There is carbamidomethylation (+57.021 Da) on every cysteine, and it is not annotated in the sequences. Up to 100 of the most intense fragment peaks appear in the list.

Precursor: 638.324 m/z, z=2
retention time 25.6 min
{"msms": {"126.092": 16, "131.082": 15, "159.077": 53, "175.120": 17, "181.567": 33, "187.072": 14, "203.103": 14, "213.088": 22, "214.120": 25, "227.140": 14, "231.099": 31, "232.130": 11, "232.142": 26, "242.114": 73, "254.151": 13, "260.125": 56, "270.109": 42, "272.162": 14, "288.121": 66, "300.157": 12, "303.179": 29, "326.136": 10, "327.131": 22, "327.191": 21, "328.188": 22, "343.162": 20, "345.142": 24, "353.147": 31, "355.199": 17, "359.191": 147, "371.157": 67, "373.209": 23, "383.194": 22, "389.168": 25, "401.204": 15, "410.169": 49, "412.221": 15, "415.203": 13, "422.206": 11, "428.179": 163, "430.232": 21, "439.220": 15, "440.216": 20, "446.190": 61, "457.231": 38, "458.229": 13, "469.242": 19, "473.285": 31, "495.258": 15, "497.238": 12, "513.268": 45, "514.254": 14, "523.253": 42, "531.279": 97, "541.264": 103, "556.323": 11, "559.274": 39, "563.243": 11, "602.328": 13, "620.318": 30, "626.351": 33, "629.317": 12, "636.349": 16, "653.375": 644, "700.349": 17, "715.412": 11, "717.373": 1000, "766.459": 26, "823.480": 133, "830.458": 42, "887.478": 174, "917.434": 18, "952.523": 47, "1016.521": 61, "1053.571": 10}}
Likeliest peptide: TGTEGIPM(ox)K(ac)AGR
Match probability: 99%
Mods: oxidation on M8 and acetylation on K9; Formula: C52H90N16O19S; Calculated monoisotopic mass: 1274.6289 Da; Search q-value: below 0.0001; Source protein: Acetyl-coenzyme A synthetase 2 (ACS2, P52910); Organism: Saccharomyces cerevisiae
What each peak is:
imm. K(ac)-NH3: 126.092
a(2): 131.082
b(2): 159.077
y(1): 175.120
int EG: 187.072
int TE-CO: 203.103
int TE-H2O: 213.088
int TE: 231.099
a(3): 232.130
y(2): 232.142
b(3)-H2O: 242.114
b(3): 260.125
int GTE-H2O: 270.109
int GTE: 288.121
int EGI: 300.157
y(3): 303.179
y(6)-CH4SO(2+): 327.191
int GTEG: 345.142
y(6)(2+): 359.191
b(4)-H2O: 371.157
b(4): 389.168
int TEGI: 401.204
int PM(ox)K(ac): 415.203
b(5)-H2O: 428.179
b(5): 446.190
y(4): 473.285
a(6): 531.279
b(6)-H2O: 541.264
y(5)-CH4SO: 556.323
b(6): 559.274
y(5): 620.318
parent-H2O(2+): 629.317
y(6)-CH4SO: 653.375
y(6)-NH3: 700.349
y(6): 717.373
y(7)-CH4SO: 766.459
y(8)-CH4SO: 823.480
y(7): 830.458
y(8): 887.478
y(9)-CH4SO: 952.523
y(9): 1016.521
y(10)-CH4SO: 1053.571

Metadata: Origin (species): Saccharomyces cerevisiae. The study measures how much alanine is wrongly incorporated into yeast proteins when cells express one of 57 alanine tRNAs with altered anticodons. Each strain carries a single-copy plasmid with one tRNA variant under doxycycline induction, and the proteome is analysed by LC-MS/MS to detect substitutions of the codon-specified amino acid by alanine. Conditions of this sample: material: cells; medium: medium lacking leucine and uracil. For digestion, trypsin was used. The spectra come from Orbitrap Eclipse, and fragmentation was by HCD.